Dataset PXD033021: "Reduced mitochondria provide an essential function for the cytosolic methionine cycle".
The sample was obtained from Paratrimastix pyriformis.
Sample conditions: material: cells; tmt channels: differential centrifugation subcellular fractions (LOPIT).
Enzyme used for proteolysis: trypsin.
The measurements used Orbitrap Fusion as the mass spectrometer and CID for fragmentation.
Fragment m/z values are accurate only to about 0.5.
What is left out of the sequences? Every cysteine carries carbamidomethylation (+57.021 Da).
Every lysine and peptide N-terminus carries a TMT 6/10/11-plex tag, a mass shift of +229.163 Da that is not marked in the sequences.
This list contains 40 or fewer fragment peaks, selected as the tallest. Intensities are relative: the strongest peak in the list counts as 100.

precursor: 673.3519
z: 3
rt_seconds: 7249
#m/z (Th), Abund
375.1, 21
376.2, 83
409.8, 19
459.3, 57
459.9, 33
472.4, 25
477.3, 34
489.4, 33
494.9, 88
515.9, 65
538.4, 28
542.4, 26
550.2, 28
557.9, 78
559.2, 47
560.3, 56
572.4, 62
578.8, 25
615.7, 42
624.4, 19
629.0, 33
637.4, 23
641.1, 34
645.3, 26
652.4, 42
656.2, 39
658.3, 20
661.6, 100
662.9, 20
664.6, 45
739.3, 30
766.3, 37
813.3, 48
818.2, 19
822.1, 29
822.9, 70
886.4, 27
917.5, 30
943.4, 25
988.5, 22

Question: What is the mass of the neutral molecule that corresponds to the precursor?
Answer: In daltons, 2017.034, from (m/z − 1.00728) × 3.

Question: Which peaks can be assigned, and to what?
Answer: {"376.2": "y1+", "624.4": "y3+", "739.3": "y4+", "886.4": "y5+", "943.4": "y6+", "472.4": "y6++", "515.9": "y7++", "822.9": "y13++", "818.2": "b6+", "409.8": "b6++", "917.5": "b7+", "459.3": "b7++", "988.5": "b8+", "494.9": "b8++", "538.4": "b9++", "822.1": "b14++", "542.4": "y8-H2O++", "557.9": "b10-H2O++", "477.3": "y2+ or a3+"}

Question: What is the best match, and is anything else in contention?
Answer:
1. GSMAELVASGFDM[Oxidation]TK	0.99